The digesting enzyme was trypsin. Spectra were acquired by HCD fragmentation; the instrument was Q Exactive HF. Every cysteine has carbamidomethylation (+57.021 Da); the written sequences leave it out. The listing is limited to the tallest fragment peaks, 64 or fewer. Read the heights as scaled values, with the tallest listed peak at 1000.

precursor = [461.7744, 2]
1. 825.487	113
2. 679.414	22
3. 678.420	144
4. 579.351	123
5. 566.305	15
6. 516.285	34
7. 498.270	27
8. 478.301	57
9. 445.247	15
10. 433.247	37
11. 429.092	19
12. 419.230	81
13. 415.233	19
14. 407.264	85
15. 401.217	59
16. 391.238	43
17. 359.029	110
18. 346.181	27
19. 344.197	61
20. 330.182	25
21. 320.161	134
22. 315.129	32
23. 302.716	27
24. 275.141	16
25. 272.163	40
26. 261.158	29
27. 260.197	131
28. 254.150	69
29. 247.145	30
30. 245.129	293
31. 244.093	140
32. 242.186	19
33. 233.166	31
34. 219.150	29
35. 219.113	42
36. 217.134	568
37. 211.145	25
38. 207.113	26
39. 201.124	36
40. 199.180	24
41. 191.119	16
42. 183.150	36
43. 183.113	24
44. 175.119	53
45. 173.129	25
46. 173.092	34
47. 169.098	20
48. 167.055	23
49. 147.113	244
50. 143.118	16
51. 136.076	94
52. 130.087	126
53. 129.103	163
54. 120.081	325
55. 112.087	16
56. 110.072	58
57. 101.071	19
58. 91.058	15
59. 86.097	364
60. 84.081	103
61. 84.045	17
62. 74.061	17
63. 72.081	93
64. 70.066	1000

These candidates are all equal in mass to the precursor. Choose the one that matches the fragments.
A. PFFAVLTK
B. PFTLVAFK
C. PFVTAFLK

Answer C: PFVTAFLK. Compare the matched b and y ions: 4 for A, 5 for B and 11 for C.

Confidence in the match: secure
Assignments:
- y1 +K, 147.113
- y2 +L, 260.197
- y3 +F, 407.264
- y4 +A, 478.301
- y5 +T, 579.351
- y6 +V, 678.420
- y7 +F, 825.487
- b2 +PF, 245.129
- b3 +V, 344.197
- b4 +T, 445.247
- b5 +A, 516.285
- y1-H2O, 129.103
- y1-NH3, 130.087
- y2-H2O, 242.186
- b5-H2O, 498.270
- a2, 217.134
- internal TA, 173.092
- internal VT-CO, 173.129
- internal VT-H2O, 183.113
- internal AF-CO, 191.119
- internal VT, 201.124
- internal AF, 219.113
- internal FV-CO, 219.150
- internal FL-CO, 233.166
- internal FV, 247.145
- internal VTA-H2O, 254.150
- internal FL, 261.158
- internal VTA, 272.163
- internal TAF, 320.161
- internal FVTA, 419.230
- internal TAFL, 433.247
- P immonium, 70.066
- V immonium, 72.081
- T immonium, 74.061
- K-NH3 immonium, 84.081
- L/I immonium, 86.097
- F immonium, 120.081